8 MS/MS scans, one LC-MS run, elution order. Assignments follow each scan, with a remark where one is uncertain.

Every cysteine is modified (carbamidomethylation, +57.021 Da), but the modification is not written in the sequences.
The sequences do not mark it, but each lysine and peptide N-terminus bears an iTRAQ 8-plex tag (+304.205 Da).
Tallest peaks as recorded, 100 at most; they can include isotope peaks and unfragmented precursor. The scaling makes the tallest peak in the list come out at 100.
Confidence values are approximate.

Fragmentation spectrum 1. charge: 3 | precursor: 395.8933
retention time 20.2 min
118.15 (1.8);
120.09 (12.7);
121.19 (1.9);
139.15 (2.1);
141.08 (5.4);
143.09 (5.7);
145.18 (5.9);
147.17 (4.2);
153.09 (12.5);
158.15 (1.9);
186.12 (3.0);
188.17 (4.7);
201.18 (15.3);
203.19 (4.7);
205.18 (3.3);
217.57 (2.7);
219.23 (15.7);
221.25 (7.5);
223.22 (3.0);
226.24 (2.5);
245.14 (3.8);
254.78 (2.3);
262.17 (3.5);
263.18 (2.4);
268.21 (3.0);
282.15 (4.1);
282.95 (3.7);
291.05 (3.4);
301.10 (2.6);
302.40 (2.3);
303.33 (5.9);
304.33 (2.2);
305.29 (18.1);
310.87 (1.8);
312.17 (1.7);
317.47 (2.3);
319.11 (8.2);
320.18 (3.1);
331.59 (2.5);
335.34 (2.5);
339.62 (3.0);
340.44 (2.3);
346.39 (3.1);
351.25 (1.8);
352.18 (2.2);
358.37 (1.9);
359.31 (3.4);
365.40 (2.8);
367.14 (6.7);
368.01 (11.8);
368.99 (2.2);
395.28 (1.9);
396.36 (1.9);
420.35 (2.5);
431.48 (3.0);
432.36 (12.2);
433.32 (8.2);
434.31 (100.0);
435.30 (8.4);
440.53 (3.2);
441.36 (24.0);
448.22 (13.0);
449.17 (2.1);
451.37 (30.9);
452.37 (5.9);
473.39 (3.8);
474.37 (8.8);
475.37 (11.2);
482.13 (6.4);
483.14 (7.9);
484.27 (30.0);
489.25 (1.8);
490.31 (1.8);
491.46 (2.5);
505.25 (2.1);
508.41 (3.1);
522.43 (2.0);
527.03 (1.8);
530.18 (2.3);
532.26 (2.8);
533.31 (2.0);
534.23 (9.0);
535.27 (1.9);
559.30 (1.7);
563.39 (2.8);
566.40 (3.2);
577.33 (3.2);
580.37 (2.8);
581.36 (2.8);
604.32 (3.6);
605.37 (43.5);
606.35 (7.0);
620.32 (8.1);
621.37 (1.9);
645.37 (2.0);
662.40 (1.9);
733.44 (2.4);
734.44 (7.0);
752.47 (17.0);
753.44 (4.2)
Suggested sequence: no peptide assigned

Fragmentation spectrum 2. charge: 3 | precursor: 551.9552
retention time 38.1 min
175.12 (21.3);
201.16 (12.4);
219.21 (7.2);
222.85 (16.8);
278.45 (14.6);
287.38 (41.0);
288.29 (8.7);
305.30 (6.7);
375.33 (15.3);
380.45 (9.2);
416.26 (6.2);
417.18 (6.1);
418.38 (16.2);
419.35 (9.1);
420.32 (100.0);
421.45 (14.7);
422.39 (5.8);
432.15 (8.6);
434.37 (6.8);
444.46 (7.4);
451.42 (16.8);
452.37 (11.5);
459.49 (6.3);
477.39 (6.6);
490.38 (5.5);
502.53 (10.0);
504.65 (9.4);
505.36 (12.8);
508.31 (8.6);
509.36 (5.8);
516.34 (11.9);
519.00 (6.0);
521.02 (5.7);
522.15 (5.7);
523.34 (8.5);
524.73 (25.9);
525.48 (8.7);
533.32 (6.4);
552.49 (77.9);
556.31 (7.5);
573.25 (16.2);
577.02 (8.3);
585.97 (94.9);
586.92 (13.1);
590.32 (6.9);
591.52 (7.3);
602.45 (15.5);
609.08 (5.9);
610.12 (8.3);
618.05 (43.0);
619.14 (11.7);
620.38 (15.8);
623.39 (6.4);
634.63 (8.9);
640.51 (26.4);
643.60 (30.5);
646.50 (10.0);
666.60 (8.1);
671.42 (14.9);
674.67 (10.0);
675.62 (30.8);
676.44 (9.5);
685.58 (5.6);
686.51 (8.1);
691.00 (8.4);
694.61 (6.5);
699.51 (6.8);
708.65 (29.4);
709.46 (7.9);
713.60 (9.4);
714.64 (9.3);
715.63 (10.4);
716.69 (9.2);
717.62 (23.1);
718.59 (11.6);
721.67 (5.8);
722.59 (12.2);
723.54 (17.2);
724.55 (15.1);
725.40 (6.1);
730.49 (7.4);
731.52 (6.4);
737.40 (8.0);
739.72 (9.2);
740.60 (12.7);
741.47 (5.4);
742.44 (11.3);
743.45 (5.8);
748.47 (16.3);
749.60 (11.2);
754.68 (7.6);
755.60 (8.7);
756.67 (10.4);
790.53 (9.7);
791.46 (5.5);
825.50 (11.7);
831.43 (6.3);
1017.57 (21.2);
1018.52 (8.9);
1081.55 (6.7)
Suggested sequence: no confident match

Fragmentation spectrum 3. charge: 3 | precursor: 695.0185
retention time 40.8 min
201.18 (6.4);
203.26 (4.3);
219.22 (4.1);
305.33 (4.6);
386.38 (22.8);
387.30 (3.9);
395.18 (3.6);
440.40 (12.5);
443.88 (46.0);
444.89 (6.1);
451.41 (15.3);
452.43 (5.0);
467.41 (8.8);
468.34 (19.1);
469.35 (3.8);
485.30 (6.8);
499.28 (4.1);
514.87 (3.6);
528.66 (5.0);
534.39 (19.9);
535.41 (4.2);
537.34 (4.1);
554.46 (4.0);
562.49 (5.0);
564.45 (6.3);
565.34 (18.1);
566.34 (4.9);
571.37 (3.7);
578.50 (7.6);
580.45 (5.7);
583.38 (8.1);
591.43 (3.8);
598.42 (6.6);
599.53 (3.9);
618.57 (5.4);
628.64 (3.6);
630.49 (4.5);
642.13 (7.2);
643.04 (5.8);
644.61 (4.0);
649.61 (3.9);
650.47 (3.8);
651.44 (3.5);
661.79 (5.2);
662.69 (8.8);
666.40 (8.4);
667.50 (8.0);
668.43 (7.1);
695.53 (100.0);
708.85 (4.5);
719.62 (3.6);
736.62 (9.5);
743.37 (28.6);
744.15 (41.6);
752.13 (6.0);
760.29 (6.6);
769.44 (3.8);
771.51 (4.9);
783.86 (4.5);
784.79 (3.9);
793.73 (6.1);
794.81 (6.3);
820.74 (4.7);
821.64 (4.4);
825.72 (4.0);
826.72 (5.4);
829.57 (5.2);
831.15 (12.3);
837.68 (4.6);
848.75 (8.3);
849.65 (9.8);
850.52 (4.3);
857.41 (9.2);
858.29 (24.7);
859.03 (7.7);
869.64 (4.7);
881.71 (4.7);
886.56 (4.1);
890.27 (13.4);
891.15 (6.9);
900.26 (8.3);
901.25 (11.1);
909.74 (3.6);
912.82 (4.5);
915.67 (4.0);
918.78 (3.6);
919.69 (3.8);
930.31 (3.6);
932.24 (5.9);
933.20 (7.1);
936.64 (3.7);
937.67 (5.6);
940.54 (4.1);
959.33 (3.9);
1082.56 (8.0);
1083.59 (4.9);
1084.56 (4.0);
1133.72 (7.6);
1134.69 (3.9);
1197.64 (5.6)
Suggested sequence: no confident match

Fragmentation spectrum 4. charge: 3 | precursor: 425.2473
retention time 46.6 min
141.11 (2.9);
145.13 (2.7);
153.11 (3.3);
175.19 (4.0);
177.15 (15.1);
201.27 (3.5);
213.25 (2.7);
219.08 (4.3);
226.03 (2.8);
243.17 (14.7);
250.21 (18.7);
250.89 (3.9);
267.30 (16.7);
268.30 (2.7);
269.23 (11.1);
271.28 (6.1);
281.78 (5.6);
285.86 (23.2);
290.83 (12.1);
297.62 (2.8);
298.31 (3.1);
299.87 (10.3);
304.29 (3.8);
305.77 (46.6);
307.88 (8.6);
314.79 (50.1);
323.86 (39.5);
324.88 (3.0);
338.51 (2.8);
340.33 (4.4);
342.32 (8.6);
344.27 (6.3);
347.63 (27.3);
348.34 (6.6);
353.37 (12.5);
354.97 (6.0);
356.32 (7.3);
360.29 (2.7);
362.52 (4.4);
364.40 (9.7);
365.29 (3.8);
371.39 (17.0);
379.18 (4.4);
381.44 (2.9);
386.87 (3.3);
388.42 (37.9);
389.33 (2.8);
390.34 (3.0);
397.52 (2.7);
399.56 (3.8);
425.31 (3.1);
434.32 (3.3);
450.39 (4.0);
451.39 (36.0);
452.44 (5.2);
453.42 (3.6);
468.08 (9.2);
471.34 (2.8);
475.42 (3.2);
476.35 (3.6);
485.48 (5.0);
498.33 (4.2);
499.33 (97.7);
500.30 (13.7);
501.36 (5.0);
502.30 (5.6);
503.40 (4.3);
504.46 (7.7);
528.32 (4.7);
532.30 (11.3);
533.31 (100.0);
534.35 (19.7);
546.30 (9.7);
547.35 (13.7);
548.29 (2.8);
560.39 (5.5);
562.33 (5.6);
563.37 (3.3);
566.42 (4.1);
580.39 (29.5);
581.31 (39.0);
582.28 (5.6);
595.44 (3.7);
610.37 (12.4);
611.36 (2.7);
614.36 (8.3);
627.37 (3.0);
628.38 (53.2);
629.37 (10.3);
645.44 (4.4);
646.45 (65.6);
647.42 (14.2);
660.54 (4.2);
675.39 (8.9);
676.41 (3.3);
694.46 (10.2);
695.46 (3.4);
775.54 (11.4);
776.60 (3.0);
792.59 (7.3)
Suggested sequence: RGQEAGPVR
Confidence: 35%
Alternative assignments: none
Interpreted peaks: y1 175.19, y5++ 250.21, y6++ 314.79, b3++ 323.86, y3 371.39, b4++ 388.42, y5 499.33, y5 M+1 500.30, y6 628.38, y6 M+1 629.37, b3 646.45, b3 M+1 647.42, b4 775.54, b4 M+1 776.60

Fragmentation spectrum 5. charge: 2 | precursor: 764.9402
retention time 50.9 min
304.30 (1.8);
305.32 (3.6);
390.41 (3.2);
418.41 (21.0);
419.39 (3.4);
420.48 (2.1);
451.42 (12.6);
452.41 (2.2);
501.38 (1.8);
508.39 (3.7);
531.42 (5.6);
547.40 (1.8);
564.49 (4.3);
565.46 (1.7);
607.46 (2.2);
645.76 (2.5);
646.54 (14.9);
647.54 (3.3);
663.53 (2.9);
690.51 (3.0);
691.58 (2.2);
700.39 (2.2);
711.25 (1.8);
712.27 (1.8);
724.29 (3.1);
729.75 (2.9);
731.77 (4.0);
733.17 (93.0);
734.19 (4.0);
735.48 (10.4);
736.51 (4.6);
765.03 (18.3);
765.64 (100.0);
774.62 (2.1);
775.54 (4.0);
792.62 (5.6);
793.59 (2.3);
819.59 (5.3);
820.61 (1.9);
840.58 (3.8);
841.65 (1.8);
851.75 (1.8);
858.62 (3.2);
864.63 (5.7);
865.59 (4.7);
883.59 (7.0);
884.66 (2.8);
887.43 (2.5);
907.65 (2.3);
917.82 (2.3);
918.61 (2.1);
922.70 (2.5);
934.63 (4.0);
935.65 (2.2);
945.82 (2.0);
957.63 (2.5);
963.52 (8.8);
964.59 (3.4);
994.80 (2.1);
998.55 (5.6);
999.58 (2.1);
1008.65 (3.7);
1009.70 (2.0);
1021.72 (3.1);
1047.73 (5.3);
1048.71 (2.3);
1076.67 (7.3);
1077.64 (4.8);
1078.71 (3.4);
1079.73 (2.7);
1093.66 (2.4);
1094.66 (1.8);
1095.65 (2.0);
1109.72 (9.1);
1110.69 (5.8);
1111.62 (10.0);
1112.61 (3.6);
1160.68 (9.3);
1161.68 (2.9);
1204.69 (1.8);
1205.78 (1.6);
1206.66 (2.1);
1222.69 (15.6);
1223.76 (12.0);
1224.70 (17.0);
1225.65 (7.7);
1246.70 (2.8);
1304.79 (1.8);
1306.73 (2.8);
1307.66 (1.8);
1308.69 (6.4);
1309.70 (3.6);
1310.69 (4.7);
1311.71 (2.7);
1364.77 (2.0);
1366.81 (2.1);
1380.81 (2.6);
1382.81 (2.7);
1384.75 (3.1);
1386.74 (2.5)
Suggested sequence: LIDEM(ox)VGK
Confidence: 70%
Alternative assignments: none
Interpreted peaks: a1 390.41, b1 418.41, b1 M+1 419.39, y1 451.42, y1 M+1 452.41, y2 508.39, b2 531.42, y3 607.46, b3 646.54, b3 M+1 647.54, b4 775.54, y5 883.59, y5 M+1 884.66, b5 922.70, y6 998.55, y6 M+1 999.58, b6 1021.72, b7 1078.71, b7 M+1 1079.73, y7-H2O 1093.66, y7 1111.62, y7 M+1 1112.61

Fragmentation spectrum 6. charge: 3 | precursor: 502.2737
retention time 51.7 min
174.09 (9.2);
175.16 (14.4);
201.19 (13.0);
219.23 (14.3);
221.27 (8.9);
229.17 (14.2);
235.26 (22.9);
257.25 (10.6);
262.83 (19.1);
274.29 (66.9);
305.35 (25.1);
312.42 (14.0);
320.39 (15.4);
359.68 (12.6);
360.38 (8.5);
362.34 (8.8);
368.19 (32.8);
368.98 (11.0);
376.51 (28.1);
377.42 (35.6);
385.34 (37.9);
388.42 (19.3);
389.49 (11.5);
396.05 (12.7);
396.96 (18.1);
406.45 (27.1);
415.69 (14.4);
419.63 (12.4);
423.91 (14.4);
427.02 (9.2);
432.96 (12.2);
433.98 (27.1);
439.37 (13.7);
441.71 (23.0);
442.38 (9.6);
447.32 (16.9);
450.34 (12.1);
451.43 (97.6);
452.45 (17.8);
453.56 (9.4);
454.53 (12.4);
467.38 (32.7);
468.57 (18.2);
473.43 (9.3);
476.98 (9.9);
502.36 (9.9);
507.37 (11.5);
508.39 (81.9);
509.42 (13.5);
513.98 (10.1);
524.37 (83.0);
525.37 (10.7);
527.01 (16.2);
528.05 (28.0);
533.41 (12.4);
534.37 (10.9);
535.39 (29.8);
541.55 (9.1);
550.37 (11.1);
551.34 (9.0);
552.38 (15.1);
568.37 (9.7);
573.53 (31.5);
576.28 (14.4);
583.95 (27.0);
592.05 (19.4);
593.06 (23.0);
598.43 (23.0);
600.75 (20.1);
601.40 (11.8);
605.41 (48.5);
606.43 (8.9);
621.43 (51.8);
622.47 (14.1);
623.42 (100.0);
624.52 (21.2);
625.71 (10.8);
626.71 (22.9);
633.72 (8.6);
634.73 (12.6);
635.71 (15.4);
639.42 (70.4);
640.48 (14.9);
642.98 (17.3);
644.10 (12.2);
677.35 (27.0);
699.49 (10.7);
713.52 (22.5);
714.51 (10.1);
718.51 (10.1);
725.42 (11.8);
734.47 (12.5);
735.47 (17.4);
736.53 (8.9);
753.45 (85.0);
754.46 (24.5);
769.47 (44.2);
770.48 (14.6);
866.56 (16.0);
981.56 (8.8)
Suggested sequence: M(ox)DWLMGK
Confidence: 55%
Alternative assignments: MDW(ox)LMGK (prob. 5%)
Positional isomers that this scan does not fully resolve.
Interpreted peaks under the best match: b4++ 433.98, y1 451.43, y2 508.39, y2 M+1 509.42, y3-H2O 621.43, y3-H2O M+1 622.47, y3 639.42, y3 M+1 640.48, a3 725.42, b3 753.45, b3 M+1 754.46, b4 866.56

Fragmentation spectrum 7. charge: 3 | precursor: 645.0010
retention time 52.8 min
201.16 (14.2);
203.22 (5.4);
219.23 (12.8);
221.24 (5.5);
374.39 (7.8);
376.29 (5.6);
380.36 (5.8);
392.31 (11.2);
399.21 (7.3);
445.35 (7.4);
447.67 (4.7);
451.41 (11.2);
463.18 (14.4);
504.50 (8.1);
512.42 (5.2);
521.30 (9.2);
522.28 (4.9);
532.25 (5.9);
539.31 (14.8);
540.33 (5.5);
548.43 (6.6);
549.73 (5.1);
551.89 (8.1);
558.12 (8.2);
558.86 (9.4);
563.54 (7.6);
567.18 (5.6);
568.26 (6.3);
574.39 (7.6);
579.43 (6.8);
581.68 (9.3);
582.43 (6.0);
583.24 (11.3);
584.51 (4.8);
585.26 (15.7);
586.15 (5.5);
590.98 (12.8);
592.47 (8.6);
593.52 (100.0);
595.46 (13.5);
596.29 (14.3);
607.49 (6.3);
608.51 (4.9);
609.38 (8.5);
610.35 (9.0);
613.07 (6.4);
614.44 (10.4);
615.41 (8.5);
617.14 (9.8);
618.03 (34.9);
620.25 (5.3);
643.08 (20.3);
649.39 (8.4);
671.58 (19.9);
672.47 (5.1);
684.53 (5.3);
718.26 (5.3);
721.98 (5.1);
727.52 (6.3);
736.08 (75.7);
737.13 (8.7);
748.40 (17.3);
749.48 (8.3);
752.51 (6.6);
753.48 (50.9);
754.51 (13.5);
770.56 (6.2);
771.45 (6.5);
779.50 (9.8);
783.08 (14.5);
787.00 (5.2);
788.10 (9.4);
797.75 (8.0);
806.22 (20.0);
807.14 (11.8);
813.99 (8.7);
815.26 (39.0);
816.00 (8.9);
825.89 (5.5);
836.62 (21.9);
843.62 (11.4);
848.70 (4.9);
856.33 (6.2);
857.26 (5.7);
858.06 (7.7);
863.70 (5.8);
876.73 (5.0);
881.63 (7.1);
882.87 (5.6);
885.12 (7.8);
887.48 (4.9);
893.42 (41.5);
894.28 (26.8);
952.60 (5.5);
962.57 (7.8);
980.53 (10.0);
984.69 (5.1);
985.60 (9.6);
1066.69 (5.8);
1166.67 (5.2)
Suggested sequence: MSRQSSVSFRSGGSR
Confidence: 60%
Alternative assignments: none
Interpreted peaks: y5 463.18, b13+++ 558.12, b10++ 736.08, b11++ 779.50, b13++ 836.62

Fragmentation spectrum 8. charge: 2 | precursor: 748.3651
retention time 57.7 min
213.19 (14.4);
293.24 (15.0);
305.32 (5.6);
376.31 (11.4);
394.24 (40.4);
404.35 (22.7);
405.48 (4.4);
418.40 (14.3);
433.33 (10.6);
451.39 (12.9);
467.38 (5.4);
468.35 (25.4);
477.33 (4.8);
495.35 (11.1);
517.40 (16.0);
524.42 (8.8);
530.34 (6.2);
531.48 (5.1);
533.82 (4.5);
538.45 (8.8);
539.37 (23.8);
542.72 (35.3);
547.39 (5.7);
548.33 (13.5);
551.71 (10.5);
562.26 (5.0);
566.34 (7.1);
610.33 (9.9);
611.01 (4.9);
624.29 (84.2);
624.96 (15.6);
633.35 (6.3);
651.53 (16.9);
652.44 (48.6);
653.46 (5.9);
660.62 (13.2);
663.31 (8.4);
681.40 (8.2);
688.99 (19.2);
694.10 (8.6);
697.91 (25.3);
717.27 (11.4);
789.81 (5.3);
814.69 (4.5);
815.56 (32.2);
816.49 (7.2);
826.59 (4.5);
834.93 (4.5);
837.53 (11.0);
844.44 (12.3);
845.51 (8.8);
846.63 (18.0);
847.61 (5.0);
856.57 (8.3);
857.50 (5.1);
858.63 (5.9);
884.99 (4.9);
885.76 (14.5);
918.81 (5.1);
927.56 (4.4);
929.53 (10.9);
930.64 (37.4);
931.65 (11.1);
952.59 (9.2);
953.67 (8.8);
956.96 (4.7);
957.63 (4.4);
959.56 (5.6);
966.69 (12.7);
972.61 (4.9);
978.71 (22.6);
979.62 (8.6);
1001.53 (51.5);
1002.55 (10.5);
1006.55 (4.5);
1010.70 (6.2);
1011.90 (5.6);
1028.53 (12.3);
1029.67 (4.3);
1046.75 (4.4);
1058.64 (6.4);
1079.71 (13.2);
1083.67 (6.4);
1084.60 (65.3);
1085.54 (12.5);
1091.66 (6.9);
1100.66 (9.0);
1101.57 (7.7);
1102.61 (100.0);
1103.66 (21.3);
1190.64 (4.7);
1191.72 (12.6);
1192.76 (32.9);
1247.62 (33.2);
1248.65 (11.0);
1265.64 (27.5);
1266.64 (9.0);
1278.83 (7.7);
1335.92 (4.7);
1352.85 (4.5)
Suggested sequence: none found

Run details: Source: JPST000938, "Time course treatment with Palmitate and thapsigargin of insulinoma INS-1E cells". Sample organism: Rattus rattus. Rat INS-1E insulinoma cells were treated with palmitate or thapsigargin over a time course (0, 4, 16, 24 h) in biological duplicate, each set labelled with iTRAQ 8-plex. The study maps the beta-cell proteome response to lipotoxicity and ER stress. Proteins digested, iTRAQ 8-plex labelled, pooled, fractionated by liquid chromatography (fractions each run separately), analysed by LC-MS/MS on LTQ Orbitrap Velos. The sample: material: INS-1E insulinoma cells; strain: INS-1E. Proteins were cut into peptides with trypsin. Instrument and fragmentation method: LTQ Orbitrap Velos, CID. Expect fragment mass errors of up to 0.5 m/z.